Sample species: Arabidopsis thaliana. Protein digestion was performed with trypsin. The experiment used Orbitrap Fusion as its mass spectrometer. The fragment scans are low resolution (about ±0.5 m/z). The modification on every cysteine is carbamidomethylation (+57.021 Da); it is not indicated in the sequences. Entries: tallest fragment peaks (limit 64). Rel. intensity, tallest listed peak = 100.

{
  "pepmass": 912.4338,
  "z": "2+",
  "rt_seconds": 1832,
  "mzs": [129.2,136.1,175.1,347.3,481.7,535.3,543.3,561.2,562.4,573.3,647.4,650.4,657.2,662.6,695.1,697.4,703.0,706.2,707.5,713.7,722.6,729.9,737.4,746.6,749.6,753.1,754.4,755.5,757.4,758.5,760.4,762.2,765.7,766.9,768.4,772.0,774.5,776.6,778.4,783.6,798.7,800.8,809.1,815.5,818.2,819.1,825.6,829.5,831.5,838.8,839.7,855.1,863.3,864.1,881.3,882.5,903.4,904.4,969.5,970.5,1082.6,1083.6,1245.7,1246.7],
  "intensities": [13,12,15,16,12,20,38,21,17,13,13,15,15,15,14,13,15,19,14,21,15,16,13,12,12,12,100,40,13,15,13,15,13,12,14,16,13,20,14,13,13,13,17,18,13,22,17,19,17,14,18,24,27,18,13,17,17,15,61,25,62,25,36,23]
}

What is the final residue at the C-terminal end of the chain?
R = arginine.

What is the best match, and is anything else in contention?
1. ESM[+15.9949]NTYLSQPNPVTAR, high, 99%

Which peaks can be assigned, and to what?
754.4 y7; 1082.6 y10; 969.5 y9; 755.5 y7 isotope; 543.3 y5; 1245.7 y11; 970.5 y9 isotope; 1083.6 y10 isotope; 1246.7 y11 isotope; 561.2 b5-H2O; 882.5 y8; 903.4 precursor-H2O^2; 347.3 y3; 175.1 y1; 737.4 y7-NH3; 136.1 imm Y

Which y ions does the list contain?
y1, y3, y5, y7, y8, y9, y10 and y11.

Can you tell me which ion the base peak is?
m/z 754.4, ion y7, the last 7 residues (PNPVTAR), charge 1+.

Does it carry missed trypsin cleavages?
Count: 0.

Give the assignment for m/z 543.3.
You are looking at y5 at m/z 543.3, which corresponds to the last 5 residues (PVTAR), charge 1+.